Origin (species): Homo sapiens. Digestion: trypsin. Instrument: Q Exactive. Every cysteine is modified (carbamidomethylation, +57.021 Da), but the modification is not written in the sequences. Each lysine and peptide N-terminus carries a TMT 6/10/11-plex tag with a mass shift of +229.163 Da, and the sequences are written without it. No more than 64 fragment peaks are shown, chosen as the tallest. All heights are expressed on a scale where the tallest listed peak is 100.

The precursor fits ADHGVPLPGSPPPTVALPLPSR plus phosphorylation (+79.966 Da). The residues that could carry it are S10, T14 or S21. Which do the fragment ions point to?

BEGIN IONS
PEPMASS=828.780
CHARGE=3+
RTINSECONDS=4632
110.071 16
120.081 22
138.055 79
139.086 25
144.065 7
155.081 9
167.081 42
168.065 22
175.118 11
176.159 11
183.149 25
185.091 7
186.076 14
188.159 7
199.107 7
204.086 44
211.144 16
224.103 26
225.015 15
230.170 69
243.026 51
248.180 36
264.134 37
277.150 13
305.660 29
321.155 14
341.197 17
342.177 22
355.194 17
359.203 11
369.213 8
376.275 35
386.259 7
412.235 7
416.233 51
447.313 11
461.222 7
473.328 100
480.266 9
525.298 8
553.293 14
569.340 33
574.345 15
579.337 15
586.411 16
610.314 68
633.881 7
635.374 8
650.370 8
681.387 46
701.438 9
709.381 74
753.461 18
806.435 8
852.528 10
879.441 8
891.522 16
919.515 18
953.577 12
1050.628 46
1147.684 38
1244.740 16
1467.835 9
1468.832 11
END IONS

S10 bears the modification, and the peptide is ADHGVPLPGS[Phospho]PPPTVALPLPSR. The fragment evidence, y10 at 1050.628, y11 at 1147.684 and y12 at 1244.740, agrees with S10 but not with T14. y5 at 569.340, y10 at 1050.628 and y11 at 1147.684 will fit S10 but will not fit S21.

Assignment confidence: firm, 99%
Peak assignments: imm. H 110.071, y1 175.118, cleaved tag 230.170, b3(2+) 277.150, b4(2+) 305.660, y3-H2O 341.197, y3-NH3 342.177, b5(2+) 355.194, y3 359.203, internal PTVA 369.213, b2 416.233, a3 525.298, b3 553.293, y5 569.340, y11(2+) 574.345, b4 610.314, a5 681.387, b5 709.381, y7 753.461, b6 806.435, y8 852.528, a7 891.522, b7 919.515, y9 953.577, y10 1050.628, y11 1147.684, y12 1244.740, y15-H3PO4 1467.835, y15-H3PO4 M+1 1468.832